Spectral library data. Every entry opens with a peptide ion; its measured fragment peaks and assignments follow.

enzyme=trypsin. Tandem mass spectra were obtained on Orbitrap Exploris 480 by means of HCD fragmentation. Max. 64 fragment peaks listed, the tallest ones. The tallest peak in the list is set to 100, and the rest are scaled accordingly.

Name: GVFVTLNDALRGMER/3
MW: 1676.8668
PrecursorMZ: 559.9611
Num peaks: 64
120.080 92 immonium F
129.102 47 a2+
129.114 2 immonium R
130.086 2
136.075 3
147.113 2
157.096 13 b2+
158.092 2 y1-NH3+
173.128 3 internal-VT-CO
175.118 18 y1+
185.165 2
187.071 1 internal-DA
187.143 18 internal-TL-CO
201.122 4 internal-VT
215.139 6 internal-TL
219.148 28 internal-VF-CO
230.076 3 internal-ND
240.133 1
247.142 7 internal-VF
259.143 5
286.140 3
304.164 15 b3+
329.178 1 internal-TLN
330.176 2
345.102 2
348.193 2 internal-FVT
416.725 26 y7++
435.272 1
474.238 3 y8++
492.220 5 y4+
504.288 5
522.750 1 y9-NH3++
531.259 13 y9++
536.262 3
553.953 3 p-H2O+++
554.280 2 p-NH3+++
575.295 1
579.290 1 y10-NH3++
587.801 21 y10++
592.322 4
616.315 6
629.320 2 y11-H2O++
629.809 6 y11-NH3++
631.292 2 y5-NH3+
638.325 100 y11++
643.316 2
665.841 2
678.852 4 b13-H2O++
679.353 5 b13-NH3++
687.858 42 b13++
744.378 2 y6-NH3+
752.392 3
753.380 2
761.395 37
762.058 2
815.418 4 y7-NH3+
930.443 3 y8-NH3+
1001.491 2
1044.481 7 y9-NH3+
1061.491 1
1101.537 3
1157.569 2 y10-NH3+
1258.610 2 y11-NH3+
1347.672 3
Certainty: 99%

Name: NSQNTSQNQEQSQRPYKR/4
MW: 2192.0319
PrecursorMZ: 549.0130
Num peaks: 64
110.071 60
129.066 18
129.102 23
147.112 9
157.060 12
171.076 9
174.087 18 a2+
175.118 66 y1+
181.060 9
198.086 12 internal-SQ-H2O
200.102 24
202.082 16 b2+
216.096 33 internal-SQ
226.080 13
232.140 12
243.107 12 internal-QN
285.120 8
298.625 10
313.115 9 b3-NH3+
330.139 12 b3+
369.200 10
399.207 9
399.707 21
409.175 9
436.228 8
441.168 11
444.177 10 b4+
467.763 32 y7++
500.235 8
508.209 13
516.719 19
523.284 18 y8-NH3++
523.779 10
527.214 10 b5-H2O+
531.792 60 y8++
545.227 13 b5+
563.327 20 y4+
587.308 14 y9-H2O++
596.316 68 y9++
643.318 12
651.827 27 y10-NH3++
652.338 14
653.314 9
659.343 28
660.344 100 y10++
700.343 15
700.835 12
708.849 35 y11-NH3++
717.361 78 y11++
722.854 8
764.365 15
772.877 26 y12-NH3++
781.393 28 y12++
797.411 11
798.405 20
807.892 10
816.396 13 y13-NH3++
817.341 15
823.393 18
824.903 15 y13++
825.410 18 y13++ isotope
875.434 8 y14++
897.490 10
923.940 8 y15-NH3++
Certainty: 99%

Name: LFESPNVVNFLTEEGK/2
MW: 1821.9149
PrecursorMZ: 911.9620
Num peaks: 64
110.071 13
120.080 76 immonium F
129.101 32 y1-H2O+
136.075 14
147.112 18 y1+
173.128 13
175.118 27
183.148 11
185.091 10 internal-SP
187.107 9 y2-NH3+
199.070 13
201.123 11
204.133 15 y2+
212.102 37 internal-PN
227.101 13
233.164 100 a2+
244.091 9
244.164 20
251.148 10
261.159 71 b2+
277.117 11 internal-FE
311.169 24 internal-PNV
315.166 9 y3-H2O+
324.155 26
327.127 17
333.174 9 y3+
364.149 15 internal-FES
384.184 9
390.200 15 b3+
410.238 10 internal-PNVV
437.237 15
462.219 13 y4+
557.289 9
563.261 28 y5+
580.302 11
671.347 10 internal-PNVVNF
673.852 16 y12++
674.342 12
676.350 23 y6+
693.391 24
695.367 10
697.329 10
769.379 10 b7-H2O+
790.437 10
823.413 20 y7+
855.510 19
866.423 42
868.461 13 b8-H2O+
903.537 32
904.525 18
915.450 15
937.458 44 y8+
953.447 13
1032.512 10
1036.530 49 y9+
1041.611 9
1135.584 14 y10+
1249.629 12 y11+
1346.685 64 y12+
1388.634 10
1392.683 18
1393.640 16
1433.702 26 y13+
1434.724 12
Certainty: 99%

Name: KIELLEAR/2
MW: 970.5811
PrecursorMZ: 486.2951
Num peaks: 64
110.071 4
112.087 2 immonium R-NH3
115.087 1
116.070 1
129.102 90
130.085 2
136.075 2
147.112 3
152.143 1
158.092 4 y1-NH3+
175.118 15 y1+
183.113 4
183.148 2
195.112 2
197.164 20
199.180 1
201.123 5
211.108 2
211.143 1
213.123 3
214.191 4 a2+
215.138 2 internal-IE-CO
224.175 4 b2-H2O+
225.160 3 b2-NH3+
226.158 1
229.130 3 y2-NH3+
242.185 4 b2+
243.133 7 internal-IE
244.165 5
246.155 28 y2+
325.223 2
338.183 2
339.167 2
340.160 2
353.218 2 b3-H2O+
354.204 2 b3-NH3+
355.197 1
356.216 5 internal-IEL
358.174 2 y3-NH3+
371.226 2 b3+
375.197 7 y3+
427.243 1
437.742 1
451.266 3
456.315 2
469.225 1
471.252 2 y4-NH3+
477.785 5 p-NH3++
488.282 13 y4+
551.316 2
560.798 1
586.384 1
601.365 25 y5+
614.330 4
672.390 1
712.396 7 y6-H2O+
725.358 1
730.407 100 y6+
731.244 1
742.380 3
807.470 1
826.465 1 y7-NH3+
843.490 55 y7+
853.472 6
Certainty: 99%

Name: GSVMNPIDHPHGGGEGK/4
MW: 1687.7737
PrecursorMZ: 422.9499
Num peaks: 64
110.071 36 immonium H
117.065 31 a2+
120.080 19
129.102 100 y1-H2O+
130.086 30 y1-NH3+
136.075 20
145.060 27 b2+
145.097 43
147.112 56 y1+
155.117 38
157.133 12
159.112 37
169.059 12
173.091 35
175.118 21
181.060 16
183.149 32
186.087 49
186.121 15 y2-H2O+
201.068 25
203.121 31
204.134 38 y2+
216.097 39
225.097 15
226.118 27 b3-H2O+
235.119 17
244.165 37
246.090 21
253.092 34
260.196 13
274.186 12
326.174 15
362.203 16
369.679 19 y8++
391.201 11
400.862 28 y12+++
413.523 13
427.524 13
438.213 13 y9++
456.244 24
460.251 38
461.268 28
463.230 14 internal-PIDH
470.308 15
495.720 25 y10++
504.239 41 y6+
517.297 23
552.264 18 y11++
559.318 36
560.335 32
573.354 21
591.788 12 y12-H2O++
600.790 64 y12++
601.312 29
601.337 30
630.380 58
641.296 27 y7+
658.397 17
659.386 13
660.359 11
673.423 29
738.351 73 y8+
741.412 20
990.441 16 y10+
Certainty: 99%